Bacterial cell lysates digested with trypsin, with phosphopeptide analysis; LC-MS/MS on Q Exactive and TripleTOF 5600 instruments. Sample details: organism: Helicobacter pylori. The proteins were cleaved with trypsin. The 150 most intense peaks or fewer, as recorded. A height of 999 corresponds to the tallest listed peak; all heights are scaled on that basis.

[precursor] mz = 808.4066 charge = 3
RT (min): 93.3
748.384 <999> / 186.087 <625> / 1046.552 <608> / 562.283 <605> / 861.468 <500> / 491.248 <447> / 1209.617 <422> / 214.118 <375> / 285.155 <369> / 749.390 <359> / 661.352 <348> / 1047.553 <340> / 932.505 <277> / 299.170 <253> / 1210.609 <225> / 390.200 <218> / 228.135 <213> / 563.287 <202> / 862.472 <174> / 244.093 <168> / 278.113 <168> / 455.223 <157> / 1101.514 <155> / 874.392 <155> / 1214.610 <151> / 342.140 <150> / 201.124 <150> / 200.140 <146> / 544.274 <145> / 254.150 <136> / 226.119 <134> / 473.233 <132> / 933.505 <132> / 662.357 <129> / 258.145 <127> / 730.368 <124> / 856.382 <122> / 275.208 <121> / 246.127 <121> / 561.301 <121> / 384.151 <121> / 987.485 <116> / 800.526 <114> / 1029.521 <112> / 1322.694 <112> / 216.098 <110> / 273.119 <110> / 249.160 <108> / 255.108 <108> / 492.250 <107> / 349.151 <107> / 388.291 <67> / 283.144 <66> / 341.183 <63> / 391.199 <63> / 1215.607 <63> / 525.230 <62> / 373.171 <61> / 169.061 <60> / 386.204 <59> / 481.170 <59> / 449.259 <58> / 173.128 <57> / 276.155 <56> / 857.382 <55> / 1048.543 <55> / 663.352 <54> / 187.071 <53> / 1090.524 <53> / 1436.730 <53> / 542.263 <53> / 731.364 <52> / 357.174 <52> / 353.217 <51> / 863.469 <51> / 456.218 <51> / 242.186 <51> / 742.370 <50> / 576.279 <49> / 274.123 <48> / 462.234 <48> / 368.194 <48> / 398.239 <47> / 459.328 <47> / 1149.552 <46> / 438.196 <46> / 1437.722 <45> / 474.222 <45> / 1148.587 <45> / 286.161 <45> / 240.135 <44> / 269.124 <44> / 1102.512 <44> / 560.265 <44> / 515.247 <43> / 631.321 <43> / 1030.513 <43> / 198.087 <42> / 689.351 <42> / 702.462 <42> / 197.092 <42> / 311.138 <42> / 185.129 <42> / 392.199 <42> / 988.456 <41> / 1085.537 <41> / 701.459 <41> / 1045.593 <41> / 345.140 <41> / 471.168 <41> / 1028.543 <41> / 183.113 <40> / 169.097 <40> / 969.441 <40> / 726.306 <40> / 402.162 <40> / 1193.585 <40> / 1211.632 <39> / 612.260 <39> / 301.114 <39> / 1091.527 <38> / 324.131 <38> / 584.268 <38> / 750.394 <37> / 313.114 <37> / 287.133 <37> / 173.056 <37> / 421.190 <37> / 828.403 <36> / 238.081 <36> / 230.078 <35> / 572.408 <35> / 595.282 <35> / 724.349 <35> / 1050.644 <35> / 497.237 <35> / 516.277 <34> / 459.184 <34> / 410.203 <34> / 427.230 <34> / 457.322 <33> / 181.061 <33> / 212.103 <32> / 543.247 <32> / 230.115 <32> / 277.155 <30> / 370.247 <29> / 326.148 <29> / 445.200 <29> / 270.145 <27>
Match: NASSLSADGALNLYNALSVATNEK
How sure: 0.99
Modifications: none; Monoisotopic mass: 2422.1976 Da; Error: +0.2 ppm; Cleavages seen: 17 of 23; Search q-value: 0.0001; Observed mass: 2422.198 Da; Stretches of unproven order: N1-A2, S4-L5, A7-A10, E23-K24
Peaks accounted for:
| m/z | ion |
|---|---|
| 748.384 | y7 |
| 186.087 | b2 |
| 1046.552 | y10 |
| 562.283 | y5 |
| 861.468 | y8 |
| 491.248 | y4 |
| 1209.617 | y11 |
| 749.390 | y7 iso1 |
| 661.352 | y6 |
| 1047.553 | y10 iso1 |
| 932.505 | y9 |
| 299.170 | ALN internal |
| 1210.609 | y11 iso1 |
| 390.200 | y3 |
| 228.135 | LN internal |
| 563.287 | y5 iso1 |
| 862.472 | y8 iso1 |
| 244.093 | NE internal |
| 278.113 | YN internal |
| 455.223 | b5-H2O |
| 1101.514 | b12 |
| 874.392 | b10 |
| 1214.610 | b13 |
| 342.140 | b4-H2O |
| 201.124 | SL internal |
| 200.140 | LN-CO internal |
| 544.274 | y5-H2O |
| 473.233 | b5 |
| 933.505 | y9 iso1 |
| 662.357 | y6 iso1 |
| 258.145 | y2-H2O |
| 730.368 | y7-H2O |
| 856.382 | b10-H2O |
| 246.127 | y4^2 |
| 987.485 | b11 |
| 1029.521 | y10-NH3 |
| 1322.694 | y12 |
| 216.098 | TN internal |
| 273.119 | b3 |
| 249.160 | LY-CO internal |
| 255.108 | b3-H2O |
| 492.250 | y4 iso1 |
| 349.151 | YNA internal |
| 391.199 | NLY internal |
| 1215.607 | b13 iso1 |
| 373.171 | y3-NH3 |
| 169.061 | b2-NH3 |
| 386.204 | NALS internal |
| 173.128 | SL-CO internal |
| 276.155 | y2 |
| 857.382 | b10-H2O iso1 |
| 187.071 | AD internal |
| 1436.730 | y13 |
| 542.263 | b6-H2O |
| 357.174 | DGAL internal |
| 863.469 | y8 iso2 |
| 274.123 | b3 iso1 |
| 462.234 | LYNA internal |
| 1437.722 | y13 iso1 |
| 474.222 | y4-NH3 |
| 269.124 | ATN-H2O internal |
| 1102.512 | b12 iso1 |
| 560.265 | b6 |
| 198.087 | TN-H2O internal |
| 185.129 | AL internal |
| 345.140 | TNE internal |
| 1028.543 | y10-H2O |
| 183.113 | SL-H2O internal |
| 750.394 | y7 iso2 |
| 287.133 | ATN internal |
| 173.056 | DG internal |
| 543.247 | b6-NH3 |
| 277.155 | LY internal |